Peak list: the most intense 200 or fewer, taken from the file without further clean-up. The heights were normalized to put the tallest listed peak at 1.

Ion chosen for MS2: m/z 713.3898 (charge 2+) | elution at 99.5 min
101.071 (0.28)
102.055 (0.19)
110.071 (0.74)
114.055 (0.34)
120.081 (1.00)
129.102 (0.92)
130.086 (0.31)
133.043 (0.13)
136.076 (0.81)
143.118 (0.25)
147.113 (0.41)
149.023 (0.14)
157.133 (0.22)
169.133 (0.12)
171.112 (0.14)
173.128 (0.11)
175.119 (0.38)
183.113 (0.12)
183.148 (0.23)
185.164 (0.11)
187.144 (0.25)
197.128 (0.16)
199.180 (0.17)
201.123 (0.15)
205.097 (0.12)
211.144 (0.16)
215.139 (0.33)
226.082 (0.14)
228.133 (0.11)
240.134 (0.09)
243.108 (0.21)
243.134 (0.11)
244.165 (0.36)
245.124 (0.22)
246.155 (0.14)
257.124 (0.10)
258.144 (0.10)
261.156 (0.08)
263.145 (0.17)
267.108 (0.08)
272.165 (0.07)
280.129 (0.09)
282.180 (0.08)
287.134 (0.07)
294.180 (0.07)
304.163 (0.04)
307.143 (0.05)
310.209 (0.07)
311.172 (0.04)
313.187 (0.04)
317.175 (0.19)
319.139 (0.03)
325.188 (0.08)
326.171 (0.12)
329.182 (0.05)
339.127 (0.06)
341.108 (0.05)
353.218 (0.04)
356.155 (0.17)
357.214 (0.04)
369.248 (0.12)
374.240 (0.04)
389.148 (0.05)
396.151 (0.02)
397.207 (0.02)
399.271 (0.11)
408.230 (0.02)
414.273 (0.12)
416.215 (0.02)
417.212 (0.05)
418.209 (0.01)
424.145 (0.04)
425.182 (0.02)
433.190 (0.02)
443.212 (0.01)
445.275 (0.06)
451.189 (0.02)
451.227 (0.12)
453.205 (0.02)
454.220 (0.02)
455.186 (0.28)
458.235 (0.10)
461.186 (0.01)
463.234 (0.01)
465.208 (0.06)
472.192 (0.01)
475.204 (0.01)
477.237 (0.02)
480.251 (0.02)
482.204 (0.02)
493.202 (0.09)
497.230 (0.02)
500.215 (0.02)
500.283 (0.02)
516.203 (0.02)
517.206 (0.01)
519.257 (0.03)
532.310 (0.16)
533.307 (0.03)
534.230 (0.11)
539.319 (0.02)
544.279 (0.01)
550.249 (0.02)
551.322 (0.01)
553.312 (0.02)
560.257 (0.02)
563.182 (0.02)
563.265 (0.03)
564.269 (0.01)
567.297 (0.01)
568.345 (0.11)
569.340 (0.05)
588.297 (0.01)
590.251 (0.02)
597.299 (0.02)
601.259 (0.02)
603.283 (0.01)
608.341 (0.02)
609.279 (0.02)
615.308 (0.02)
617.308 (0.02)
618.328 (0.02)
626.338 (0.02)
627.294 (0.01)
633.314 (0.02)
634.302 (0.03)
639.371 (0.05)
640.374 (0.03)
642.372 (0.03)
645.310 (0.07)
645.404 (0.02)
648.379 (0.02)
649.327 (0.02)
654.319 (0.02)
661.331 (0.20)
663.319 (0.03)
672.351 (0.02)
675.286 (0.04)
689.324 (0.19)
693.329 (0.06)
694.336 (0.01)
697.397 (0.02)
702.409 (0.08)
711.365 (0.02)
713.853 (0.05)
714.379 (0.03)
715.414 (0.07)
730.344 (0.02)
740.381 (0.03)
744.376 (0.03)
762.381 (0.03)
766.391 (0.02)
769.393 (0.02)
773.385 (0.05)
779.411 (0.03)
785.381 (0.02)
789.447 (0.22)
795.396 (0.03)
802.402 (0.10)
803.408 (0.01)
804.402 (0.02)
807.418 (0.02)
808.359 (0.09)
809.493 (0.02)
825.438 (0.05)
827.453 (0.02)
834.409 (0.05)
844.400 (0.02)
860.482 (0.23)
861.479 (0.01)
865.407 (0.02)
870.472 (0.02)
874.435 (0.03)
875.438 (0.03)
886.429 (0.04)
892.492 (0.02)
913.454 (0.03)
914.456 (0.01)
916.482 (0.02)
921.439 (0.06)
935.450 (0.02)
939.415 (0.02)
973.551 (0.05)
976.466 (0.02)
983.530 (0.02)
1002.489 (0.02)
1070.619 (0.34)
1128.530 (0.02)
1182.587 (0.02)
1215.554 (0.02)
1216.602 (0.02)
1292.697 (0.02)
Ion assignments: 129.102 -> y1-H2O, 147.113 -> y1, 1070.619 -> y11, 114.055 -> b1, 130.086 -> y1-NH3, 101.071 -> imm. Q, 860.482 -> y9, 789.447 -> y8, 356.155 -> b3, 532.310 -> y5, 702.409 -> y7, 445.275 -> y4, 339.127 -> b3-NH3, 357.214 -> y3-NH3, 374.240 -> y3, 453.205 -> b4, 861.479 -> y9 isotope
Assignment: (+42.01)-ANQPLASGLSAQVK
Probability correct: 99%
Mods: acetylation on the N-terminus
Monoisotopic mass: 1424.7623 Da
Matched intensity: 21%
Measured neutral mass: 1424.765 Da
Residues whose order the peaks leave open: N2-Q3, G8-L9, Q12-V13

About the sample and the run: The sample comes from Schistosoma mansoni. Experimental condition: material: male posterior third (back end); time: adult, 45 days after mouse infection; sex: male. The protein sample was treated with trypsin for digestion.